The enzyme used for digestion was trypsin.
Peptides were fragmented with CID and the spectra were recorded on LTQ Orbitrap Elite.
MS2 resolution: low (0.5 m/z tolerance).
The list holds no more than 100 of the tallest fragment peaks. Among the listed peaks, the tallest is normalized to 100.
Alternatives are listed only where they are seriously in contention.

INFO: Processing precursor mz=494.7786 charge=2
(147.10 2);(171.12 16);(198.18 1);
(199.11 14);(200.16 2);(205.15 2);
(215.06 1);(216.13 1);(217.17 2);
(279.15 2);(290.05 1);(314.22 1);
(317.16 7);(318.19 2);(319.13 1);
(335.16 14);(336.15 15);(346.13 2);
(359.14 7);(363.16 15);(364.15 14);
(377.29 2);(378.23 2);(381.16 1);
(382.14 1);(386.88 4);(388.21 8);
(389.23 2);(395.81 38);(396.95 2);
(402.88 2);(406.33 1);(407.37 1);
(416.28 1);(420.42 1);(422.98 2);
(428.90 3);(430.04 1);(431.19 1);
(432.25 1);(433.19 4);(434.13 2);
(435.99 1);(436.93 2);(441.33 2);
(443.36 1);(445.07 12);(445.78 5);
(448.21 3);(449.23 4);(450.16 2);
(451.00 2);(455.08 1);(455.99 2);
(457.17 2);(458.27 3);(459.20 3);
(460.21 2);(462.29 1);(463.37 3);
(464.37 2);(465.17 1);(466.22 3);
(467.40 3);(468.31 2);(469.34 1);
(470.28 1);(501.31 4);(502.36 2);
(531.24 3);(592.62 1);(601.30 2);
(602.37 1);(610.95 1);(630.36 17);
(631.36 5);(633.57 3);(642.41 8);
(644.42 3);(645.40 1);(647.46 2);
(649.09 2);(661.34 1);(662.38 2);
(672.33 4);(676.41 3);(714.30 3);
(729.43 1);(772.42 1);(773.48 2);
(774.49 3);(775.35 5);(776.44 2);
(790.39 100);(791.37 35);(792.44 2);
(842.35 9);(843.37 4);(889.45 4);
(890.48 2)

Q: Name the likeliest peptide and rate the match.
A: VVC[+57.0215]ELAGIK, probability 99%

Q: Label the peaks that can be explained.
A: 147.10 -> y1, 171.12 -> a2, 199.11 -> b2, 317.16 -> y3, 359.14 -> b3, 388.21 -> y4, 389.23 -> y4 iso1, 395.81 -> y7++, 445.07 -> y8++, 501.31 -> y5, 502.36 -> y5 iso1, 630.36 -> y6, 631.36 -> y6 iso1, 672.33 -> b6, 790.39 -> y7, 791.37 -> y7 iso1, 842.35 -> b8, 843.37 -> b8 iso1, 889.45 -> y8, 890.48 -> y8 iso1

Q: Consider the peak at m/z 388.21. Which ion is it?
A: The identity of the m/z 388.21 peak is y4: the last 4 residues (AGIK), charge 1+.

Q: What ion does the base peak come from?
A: m/z 790.39: y7, the last 7 residues (CELAGIK), charge 1+.